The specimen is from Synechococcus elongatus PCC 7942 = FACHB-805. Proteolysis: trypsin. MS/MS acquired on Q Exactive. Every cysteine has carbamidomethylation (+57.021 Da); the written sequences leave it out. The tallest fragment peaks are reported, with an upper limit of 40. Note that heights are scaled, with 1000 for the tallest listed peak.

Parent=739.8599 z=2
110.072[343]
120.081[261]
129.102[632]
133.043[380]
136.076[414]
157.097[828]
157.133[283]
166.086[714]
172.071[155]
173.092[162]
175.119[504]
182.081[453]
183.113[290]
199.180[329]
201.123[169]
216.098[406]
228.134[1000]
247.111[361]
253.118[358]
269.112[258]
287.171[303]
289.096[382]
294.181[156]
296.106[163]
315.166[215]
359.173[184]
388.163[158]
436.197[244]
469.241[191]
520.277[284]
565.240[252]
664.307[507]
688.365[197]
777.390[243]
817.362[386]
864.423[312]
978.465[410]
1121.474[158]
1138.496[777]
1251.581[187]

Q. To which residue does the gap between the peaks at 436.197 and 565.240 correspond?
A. With a residue mass of 129.043, glutamate (E) matches the gap of 129.043.

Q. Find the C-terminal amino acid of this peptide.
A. That is arginine (R).

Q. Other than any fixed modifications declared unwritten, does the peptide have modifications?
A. No, nothing to report.

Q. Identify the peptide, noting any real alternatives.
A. GVAICNSIVETCR
Reliability: 0.99
Other possibilities: -

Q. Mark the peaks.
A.
- 228.134: b3
- 157.097: b2
- 1138.496: y9
- 129.102: a2
- 664.307: y5
- 175.119: y1
- 978.465: y8
- 133.043: immonium C(cam)
- 864.423: y7
- 183.113: int. SI-H2O
- 565.240: y4
- 436.197: y3
- 777.390: y6
- 315.166: int. NSI
- 1251.581: y10
- 201.123: int. SI
- 388.163: int. ICN
- 1121.474: y9-NH3